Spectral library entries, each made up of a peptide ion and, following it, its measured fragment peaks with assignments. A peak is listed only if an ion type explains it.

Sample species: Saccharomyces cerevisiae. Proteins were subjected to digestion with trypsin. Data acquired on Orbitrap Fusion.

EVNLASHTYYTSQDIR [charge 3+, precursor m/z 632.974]
288.203 <10000>(y2) 201.123 <7344>(a2) 325.151 <5459>(b3-H2O) 719.369 <4580>(y6) 1146.544 <4253>(y9)
882.436 <3831>(y7) 618.323 <3389>(y5) 1045.497 <3291>(y8) 211.107 <1949>(b2-H2O) 229.118 <1625>(b2)
200.139 <1578>(NL-CO internal) 225.098 <1458>(SH internal) 834.905 <1456>(y14 2+) 721.344 <1455>(y12 2+) 175.118 <1375>(y1)
531.291 <1250>(y4) 825.897 <1131>(y14-H2O 2+) 228.134 <1092>(NL internal) 712.340 <1079>(y12-H2O 2+) 438.238 <1016>(b4-H2O)
326.149 <990>(SHT internal) 834.410 <984>(b8-H2O) 403.229 <960>(y3) 642.307 <928>(y10 2+) 1283.610 <753>(y10)
296.135 <729>(ASH internal) 997.468 <721>(b9-H2O) 1128.520 <717>(y9-H2O) 397.183 <707>(ASHT internal)
Reliability: 99%

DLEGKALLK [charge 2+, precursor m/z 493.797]
201.123 <10000>(a2) 758.476 <3972>(y7) 629.435 <3357>(y6) 129.102 <3105>(y1-H2O) 147.112 <1863>(y1)
229.119 <1656>(b2) 130.086 <1473>(y1-NH3) 370.736 <1429>(y7-H2O 2+) 436.285 <1096>(y8 2+) 740.468 <726>(y7-H2O)
727.401 <706>(b7) 260.198 <677>(y2) 444.320 <656>(y4) 186.124 <572>(GK internal) 484.792 <447>(prec-H2O 2+)
370.243 <437>(GKAL internal) 614.313 <435>(b6)
Reliability: 99%